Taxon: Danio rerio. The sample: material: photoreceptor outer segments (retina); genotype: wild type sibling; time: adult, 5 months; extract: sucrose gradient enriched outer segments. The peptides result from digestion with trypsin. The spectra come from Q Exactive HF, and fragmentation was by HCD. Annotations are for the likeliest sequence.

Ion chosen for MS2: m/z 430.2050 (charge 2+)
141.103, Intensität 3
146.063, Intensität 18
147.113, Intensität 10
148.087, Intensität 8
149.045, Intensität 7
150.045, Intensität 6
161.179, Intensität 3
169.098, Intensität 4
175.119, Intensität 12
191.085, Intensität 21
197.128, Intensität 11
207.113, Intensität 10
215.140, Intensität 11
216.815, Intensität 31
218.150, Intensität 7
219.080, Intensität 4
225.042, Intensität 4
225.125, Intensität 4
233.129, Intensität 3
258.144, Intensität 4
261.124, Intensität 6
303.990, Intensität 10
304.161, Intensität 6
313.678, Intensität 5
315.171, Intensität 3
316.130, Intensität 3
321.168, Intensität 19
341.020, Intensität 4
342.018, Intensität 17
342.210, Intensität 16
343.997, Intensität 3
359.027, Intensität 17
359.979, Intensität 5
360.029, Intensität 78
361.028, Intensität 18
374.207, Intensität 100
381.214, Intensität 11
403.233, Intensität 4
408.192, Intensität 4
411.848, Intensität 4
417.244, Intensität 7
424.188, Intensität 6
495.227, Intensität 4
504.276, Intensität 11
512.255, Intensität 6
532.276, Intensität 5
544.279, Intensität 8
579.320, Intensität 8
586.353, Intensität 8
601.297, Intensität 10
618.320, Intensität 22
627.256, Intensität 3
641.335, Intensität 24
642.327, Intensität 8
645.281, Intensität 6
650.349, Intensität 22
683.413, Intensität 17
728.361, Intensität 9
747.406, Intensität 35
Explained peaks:
- y1, 147.113
- a2, 191.085
- y2, 218.150
- b2, 219.080
- b3, 316.130
- y5^2, 321.168
- y3, 381.214
- y4, 544.279
- y5, 641.335
- y6, 728.361
Putative peptide: MSPYYAK - 99%
PTMs: none
Chemical formula: C40H58N8O11S
Share of listed intensity explained: 16%
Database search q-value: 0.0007
Protein's organism: Danio rerio
Order not fixed by the main ion series: none